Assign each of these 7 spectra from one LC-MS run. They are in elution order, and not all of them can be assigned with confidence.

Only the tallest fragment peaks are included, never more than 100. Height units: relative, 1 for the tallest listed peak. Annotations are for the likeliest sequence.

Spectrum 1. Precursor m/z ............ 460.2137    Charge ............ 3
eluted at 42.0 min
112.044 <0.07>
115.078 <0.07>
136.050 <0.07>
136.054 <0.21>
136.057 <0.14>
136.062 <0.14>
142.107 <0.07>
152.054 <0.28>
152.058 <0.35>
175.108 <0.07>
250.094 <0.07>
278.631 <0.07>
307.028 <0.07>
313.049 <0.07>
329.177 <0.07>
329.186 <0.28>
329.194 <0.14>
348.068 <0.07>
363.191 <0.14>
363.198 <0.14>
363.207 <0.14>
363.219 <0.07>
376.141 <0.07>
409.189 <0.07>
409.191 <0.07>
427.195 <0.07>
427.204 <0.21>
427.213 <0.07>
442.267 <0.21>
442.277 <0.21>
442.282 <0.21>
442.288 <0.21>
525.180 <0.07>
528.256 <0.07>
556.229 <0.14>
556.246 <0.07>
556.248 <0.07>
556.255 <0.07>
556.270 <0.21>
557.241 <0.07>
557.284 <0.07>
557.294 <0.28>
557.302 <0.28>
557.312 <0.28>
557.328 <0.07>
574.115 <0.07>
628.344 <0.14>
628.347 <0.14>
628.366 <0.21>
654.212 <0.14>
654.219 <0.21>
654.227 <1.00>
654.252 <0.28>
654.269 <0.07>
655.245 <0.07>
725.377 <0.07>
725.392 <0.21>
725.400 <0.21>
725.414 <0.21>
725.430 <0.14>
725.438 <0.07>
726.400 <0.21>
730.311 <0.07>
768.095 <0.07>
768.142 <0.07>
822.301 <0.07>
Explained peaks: 329.194 -> y3 +PGR, 442.277 -> y4 +L, 557.302 -> y5 +D, 628.344 -> y6 +A, 725.392 -> y7 +P, 363.198 -> y7++, 525.180 -> b5, 654.227 -> b6 +E, 376.141 -> b7++ +P, 822.301 -> b8 +A, 427.204 -> b5-H3PO4, 556.248 -> b6-H3PO4, 278.631 -> b6-H3PO4++
Sequence: RGGS(ph)SEPADLPGR [more likely than not]; alternatively RGGSS(ph)EPADLPGR [less likely]
Localization is not certain.
Taxon: Chlamydomonas reinhardtii

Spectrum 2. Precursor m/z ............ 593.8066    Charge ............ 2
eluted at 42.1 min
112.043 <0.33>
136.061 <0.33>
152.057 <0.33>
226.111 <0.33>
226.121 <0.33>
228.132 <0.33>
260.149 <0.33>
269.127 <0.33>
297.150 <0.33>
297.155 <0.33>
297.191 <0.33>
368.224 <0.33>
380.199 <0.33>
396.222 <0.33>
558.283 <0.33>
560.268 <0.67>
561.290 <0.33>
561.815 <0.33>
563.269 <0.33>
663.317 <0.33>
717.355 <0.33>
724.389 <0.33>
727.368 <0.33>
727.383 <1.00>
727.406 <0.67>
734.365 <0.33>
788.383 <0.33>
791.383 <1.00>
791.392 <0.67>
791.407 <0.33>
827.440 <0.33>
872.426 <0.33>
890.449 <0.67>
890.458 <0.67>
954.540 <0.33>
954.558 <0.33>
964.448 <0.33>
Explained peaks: 663.317 -> y7, 734.365 -> y8 +A, 791.383 -> y9 +G, 890.449 -> y10 +V, 558.283 -> y13++ +PGA, 226.121 -> b3 +APG, 297.155 -> b4 +A, 396.222 -> b5 +V, 727.383 -> y9-CH4SO, 228.132 -> int(GAV)
Sequence: APGAVGAAAAAM(ox)GR [highly likely]
Theoretical neutral mass: 1185.5924 Da | Taxon: Chlamydomonas reinhardtii

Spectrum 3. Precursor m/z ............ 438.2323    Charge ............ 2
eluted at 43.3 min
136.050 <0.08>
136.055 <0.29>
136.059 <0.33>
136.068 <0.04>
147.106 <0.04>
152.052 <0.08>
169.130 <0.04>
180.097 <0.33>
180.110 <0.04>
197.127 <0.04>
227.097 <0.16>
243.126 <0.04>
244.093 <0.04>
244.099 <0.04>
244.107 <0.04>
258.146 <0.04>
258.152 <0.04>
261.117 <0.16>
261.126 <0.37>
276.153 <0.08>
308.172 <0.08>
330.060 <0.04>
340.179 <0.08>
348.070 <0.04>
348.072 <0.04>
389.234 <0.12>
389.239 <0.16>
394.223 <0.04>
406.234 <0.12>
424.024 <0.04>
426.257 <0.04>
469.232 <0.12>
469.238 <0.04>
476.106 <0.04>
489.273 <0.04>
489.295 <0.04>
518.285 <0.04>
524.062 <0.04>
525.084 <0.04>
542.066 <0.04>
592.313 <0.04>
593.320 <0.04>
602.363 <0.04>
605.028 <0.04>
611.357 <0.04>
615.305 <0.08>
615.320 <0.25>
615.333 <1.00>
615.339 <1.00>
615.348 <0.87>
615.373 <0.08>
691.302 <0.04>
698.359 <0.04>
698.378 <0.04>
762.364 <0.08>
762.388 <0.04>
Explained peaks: 276.153 -> y2 +EK, 389.239 -> y3 +I, 518.285 -> y4 +E, 615.333 -> y5 +P, 308.172 -> y5++, 762.364 -> y6 +M(ox), 261.126 -> b2 +LM(ox), 258.146 -> y2-H2O, 197.127 -> b2-CH4SO, 469.232 -> int(PEIE)
Sequence: LM(ox)PEIEK [almost certain]
Theoretical neutral mass: 874.4470 Da | Taxon: Chlamydomonas reinhardtii

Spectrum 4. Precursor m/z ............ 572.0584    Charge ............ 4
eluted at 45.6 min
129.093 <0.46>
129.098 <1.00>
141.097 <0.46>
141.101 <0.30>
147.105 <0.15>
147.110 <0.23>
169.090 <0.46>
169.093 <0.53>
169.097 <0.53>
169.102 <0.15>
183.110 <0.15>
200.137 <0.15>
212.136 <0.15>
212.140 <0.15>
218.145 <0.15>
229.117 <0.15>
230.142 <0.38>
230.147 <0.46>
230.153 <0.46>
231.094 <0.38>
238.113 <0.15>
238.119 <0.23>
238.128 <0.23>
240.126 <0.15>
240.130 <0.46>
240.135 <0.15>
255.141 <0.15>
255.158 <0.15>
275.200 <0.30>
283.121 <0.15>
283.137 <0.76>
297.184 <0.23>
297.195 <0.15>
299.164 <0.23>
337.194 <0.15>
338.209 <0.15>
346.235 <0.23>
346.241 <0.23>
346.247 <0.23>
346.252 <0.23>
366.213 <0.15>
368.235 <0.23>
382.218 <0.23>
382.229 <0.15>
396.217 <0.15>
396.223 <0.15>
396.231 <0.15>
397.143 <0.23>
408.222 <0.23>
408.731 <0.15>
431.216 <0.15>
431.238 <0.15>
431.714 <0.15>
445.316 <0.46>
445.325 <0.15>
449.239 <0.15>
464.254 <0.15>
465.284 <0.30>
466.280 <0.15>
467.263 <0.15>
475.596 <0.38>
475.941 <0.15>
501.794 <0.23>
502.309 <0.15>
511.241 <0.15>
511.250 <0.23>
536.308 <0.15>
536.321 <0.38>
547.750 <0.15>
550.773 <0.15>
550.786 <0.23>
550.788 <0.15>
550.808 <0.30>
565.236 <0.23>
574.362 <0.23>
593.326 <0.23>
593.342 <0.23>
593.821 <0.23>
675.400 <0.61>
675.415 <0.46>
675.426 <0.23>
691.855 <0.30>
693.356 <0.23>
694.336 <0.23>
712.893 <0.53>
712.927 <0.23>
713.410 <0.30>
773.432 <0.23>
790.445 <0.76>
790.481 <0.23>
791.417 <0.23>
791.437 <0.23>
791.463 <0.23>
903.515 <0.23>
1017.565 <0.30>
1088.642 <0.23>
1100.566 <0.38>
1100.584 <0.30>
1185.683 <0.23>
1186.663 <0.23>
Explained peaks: 147.110 -> y1 +K, 346.247 -> y3 +AK, 445.316 -> y4 +V, 574.362 -> y5 +E, 675.400 -> y6 +T, 338.209 -> y6++, 790.445 -> y7 +D, 903.515 -> y8 +L, 1017.565 -> y9 +N, 593.326 -> y11++ +PA, 712.893 -> y14++ +PAA, 475.596 -> y14+++, 230.147 -> b2 +TK, 397.143 -> b3 +S(ph), 565.236 -> b5 +PA, 283.121 -> b5++, 431.216 -> b8++ +KPA, 1100.566 -> b11 +PAA, 550.773 -> b11++, 691.855 -> b14++ +PAN, 212.140 -> b2-H2O, 396.223 -> b4-H3PO4, 467.263 -> b5-H3PO4, 382.229 -> b8-H3PO4++, 466.280 -> b10-H3PO4++, 501.794 -> b11-H3PO4++, 240.135 -> int(APA), 297.195 -> int(PAK), 408.222 -> int(PAPAA), 465.284 -> int(PAKPA), 511.250 -> int(PANLD), 431.714 -> b8++ iso1
Sequence: TKS(ph)PAKPAPAAPANLDTEVAKK [highly likely]
Theoretical neutral mass: 2284.1828 Da | Taxon: Chlamydomonas reinhardtii

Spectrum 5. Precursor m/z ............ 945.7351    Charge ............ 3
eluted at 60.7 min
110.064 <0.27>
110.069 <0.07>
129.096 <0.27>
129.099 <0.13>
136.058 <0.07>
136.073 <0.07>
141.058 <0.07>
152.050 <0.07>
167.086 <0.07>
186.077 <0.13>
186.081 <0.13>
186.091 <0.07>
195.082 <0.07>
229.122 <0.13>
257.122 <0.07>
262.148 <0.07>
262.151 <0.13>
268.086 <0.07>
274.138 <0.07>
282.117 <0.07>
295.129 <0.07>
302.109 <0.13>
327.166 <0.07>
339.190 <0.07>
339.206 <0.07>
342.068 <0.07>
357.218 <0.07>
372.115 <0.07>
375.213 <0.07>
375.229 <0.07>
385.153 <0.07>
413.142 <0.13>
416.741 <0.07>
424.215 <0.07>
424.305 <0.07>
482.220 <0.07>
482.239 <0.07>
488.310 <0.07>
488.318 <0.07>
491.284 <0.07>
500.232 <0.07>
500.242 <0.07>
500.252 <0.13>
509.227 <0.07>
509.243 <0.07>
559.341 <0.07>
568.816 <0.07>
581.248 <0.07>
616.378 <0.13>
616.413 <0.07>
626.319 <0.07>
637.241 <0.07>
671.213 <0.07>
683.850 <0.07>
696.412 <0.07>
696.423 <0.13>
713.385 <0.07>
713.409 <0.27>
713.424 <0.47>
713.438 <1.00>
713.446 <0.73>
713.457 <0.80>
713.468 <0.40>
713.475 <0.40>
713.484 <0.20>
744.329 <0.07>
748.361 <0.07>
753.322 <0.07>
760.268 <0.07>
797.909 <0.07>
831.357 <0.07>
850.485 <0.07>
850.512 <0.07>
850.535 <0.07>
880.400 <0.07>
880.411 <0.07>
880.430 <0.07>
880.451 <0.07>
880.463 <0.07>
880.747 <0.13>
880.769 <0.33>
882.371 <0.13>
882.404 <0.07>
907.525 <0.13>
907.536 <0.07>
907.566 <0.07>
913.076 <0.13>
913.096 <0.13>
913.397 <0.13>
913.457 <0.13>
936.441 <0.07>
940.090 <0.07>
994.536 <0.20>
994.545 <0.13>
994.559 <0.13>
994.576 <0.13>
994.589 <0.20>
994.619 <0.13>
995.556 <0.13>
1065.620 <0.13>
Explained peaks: 262.151 -> y2 +SR, 375.229 -> y3 +L, 488.318 -> y4 +L, 616.378 -> y6 +GA, 713.424 -> y7 +P, 357.218 -> y7++, 850.485 -> y8 +H, 907.525 -> y9 +G, 994.545 -> y10 +S, 568.816 -> y12++ +AA, 626.319 -> y13++ +D, 683.850 -> y14++ +D, 748.361 -> y15++ +E, 797.909 -> y16++ +V, 257.122 -> b4, 500.242 -> b6 +KD, 744.329 -> b8 +DE, 831.357 -> b9 +S, 696.412 -> y7-NH3, 416.741 -> y8-H2O++, 482.239 -> b6-H2O, 913.076 -> parent-H3PO4+++, 110.069 -> imm H, 136.073 -> imm Y
Sequence: GGAAKDDESS(ph)Y(ph)VEDDAASGHPGALLSR [about even]; alternatively GGAAKDDES(ph)S(ph)YVEDDAASGHPGALLSR [less likely]; alternatively GGAAKDDES(ph)SY(ph)VEDDAASGHPGALLSR [less likely]
Localization is not certain.
Taxon: Chlamydomonas reinhardtii

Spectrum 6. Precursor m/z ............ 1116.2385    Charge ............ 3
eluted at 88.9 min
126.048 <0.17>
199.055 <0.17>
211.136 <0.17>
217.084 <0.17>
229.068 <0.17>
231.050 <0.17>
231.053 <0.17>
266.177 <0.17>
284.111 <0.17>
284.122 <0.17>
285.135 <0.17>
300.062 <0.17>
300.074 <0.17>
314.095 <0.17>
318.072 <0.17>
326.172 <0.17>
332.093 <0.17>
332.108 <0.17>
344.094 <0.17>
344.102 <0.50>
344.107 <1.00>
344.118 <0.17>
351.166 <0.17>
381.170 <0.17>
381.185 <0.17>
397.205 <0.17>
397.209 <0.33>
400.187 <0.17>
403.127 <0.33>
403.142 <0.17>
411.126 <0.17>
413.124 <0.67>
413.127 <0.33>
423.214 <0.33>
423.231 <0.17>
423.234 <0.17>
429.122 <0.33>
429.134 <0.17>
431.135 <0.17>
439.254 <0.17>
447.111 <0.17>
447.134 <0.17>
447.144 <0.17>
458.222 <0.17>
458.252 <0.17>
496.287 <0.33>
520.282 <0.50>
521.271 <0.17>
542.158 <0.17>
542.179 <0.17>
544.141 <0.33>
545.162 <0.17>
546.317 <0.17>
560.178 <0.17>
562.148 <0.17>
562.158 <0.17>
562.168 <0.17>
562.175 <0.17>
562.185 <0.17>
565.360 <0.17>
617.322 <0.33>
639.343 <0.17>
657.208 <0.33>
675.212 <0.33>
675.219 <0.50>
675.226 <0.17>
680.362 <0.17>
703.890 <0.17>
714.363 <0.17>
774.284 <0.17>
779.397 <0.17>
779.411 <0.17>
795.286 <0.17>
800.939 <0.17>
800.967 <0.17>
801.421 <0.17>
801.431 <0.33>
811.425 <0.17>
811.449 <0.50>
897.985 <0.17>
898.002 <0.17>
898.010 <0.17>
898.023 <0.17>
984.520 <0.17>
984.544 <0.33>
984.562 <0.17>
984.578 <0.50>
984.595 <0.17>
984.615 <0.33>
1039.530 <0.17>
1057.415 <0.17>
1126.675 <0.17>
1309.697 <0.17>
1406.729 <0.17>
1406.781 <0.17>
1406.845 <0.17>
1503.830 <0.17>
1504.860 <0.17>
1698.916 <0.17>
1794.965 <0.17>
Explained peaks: 984.544 -> y9, 1309.697 -> y12 +PLD, 1406.729 -> y13 +P, 703.890 -> y13++, 1503.830 -> y14 +P, 800.939 -> y15++ +P, 1794.965 -> y17 +PP, 897.985 -> y17++, 1039.530 -> y20++ +PDA, 344.107 -> b3 +(ac)-ADD, 431.135 -> b4 +S, 560.178 -> b5 +E, 675.212 -> b6 +D, 774.284 -> b7 +V, 458.222 -> y4-NH3, 413.127 -> b4-H2O, 542.179 -> b5-H2O, 657.208 -> b6-H2O, 284.122 -> int(PDA), 326.172 -> int(EVP), 332.108 -> int(DSE), 397.209 -> int(GPIE), 439.254 -> int(PIEV), 447.134 -> int(DDSE)
Sequence: (ac)-ADDSEDVGPIEVPDAPPPPPPLDPEVIAQAEK [highly likely]
Theoretical neutral mass: 3345.6140 Da | Taxon: Chlamydomonas reinhardtii

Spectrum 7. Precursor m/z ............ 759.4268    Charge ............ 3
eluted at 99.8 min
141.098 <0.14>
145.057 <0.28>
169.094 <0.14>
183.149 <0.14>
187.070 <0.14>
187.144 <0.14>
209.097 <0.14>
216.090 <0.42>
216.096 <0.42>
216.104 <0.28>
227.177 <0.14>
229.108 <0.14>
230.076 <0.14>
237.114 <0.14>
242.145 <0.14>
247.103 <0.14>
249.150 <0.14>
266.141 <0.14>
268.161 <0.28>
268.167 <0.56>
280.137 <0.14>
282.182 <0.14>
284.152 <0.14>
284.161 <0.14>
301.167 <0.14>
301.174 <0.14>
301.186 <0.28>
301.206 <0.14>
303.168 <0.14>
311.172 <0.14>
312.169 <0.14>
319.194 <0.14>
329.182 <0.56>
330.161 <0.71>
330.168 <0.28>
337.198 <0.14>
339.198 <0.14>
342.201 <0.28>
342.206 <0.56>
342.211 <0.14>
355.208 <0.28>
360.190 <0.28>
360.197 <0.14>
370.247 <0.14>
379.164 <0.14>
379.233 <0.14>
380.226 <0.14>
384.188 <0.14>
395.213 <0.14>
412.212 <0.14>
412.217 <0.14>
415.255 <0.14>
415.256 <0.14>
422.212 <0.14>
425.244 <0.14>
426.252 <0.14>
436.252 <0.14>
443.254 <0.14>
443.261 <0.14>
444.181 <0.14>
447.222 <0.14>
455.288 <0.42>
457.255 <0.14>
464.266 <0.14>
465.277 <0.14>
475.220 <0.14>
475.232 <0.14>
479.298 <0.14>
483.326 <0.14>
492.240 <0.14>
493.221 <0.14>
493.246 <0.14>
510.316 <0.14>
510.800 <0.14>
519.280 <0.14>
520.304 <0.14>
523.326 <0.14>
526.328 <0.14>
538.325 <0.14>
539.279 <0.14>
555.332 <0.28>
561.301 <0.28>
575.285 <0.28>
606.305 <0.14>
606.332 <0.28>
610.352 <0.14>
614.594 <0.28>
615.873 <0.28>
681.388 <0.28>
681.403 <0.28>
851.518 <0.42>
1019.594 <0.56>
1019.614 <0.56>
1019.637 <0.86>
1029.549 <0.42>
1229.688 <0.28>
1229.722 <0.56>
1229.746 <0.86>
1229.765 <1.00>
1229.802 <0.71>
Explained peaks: 355.208 -> y3 +HAK, 426.252 -> y4 +A, 681.403 -> y7 +ALA, 851.518 -> y9 +VA, 1019.594 -> y11 +PA, 1229.746 -> y13 +PL, 216.096 -> b3 +SGA, 329.182 -> b4 +I, 492.240 -> b5 +Y, 337.198 -> y3-H2O, 311.172 -> b4-H2O, 575.285 -> b6-H2O, 1029.549 -> b10-H2O, 301.186 -> a4
Sequence: SGAIYTLDLLPLPAVAALAAHAK [highly likely]
Theoretical neutral mass: 2275.2940 Da | Taxon: Chlamydomonas reinhardtii

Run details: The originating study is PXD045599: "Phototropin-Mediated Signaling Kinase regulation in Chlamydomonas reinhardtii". Biological source: Chlamydomonas reinhardtii. Digestion protease: trypsin. The instrument was TripleTOF 5600.